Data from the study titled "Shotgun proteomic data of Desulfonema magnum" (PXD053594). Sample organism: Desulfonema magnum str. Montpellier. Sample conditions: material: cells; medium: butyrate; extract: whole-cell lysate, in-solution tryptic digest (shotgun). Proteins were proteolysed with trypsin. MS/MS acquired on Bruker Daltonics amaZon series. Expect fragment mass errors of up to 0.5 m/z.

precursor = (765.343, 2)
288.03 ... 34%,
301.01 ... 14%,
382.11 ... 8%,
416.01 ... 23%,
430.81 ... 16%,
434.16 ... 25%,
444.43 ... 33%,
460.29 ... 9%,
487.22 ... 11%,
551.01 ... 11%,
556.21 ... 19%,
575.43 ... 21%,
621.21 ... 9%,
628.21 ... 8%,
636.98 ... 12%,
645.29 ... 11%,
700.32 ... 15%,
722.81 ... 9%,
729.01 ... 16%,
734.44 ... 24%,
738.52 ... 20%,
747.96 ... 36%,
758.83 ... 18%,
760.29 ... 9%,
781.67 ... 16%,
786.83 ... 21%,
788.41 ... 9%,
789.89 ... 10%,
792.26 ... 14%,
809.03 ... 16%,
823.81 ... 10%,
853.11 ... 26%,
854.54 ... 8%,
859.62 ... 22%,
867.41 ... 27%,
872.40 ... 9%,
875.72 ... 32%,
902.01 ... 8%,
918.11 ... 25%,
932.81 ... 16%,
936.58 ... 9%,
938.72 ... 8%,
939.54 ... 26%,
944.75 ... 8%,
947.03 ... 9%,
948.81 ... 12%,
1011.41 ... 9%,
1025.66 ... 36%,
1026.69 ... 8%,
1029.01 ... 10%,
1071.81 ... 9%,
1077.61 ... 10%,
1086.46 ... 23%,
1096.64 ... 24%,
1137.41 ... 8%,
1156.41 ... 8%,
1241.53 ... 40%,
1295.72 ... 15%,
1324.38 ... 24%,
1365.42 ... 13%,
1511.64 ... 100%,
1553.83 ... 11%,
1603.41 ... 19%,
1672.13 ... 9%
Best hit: SGSSDASAEYMGVIR
Match probability: 99%
Modified residues: none
Theoretical neutral mass: 1528.6828 Da
Explained intensity: 27%
Backbone bonds with an ion: 8 of 14
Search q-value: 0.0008
Source protein: M18 family aminopeptidase (dnm_052650, A0A975BQI3)
Protein positions: 387-401
Neutral mass: 1528.671 Da
Stretches of unproven order: S1-D5, G12-V13, I14-R15
Interpreted peaks: {"288.03": "y2", "301.01": "b4-18", "434.16": "b5", "444.43": "y4", "487.22": "b6-18", "575.43": "y5", "645.29": "b8-18", "738.52": "y6", "792.26": "b9", "867.41": "y7", "938.72": "y8", "1025.66": "y9", "1026.69": "y9 iso1", "1086.46": "b11", "1096.64": "y10"}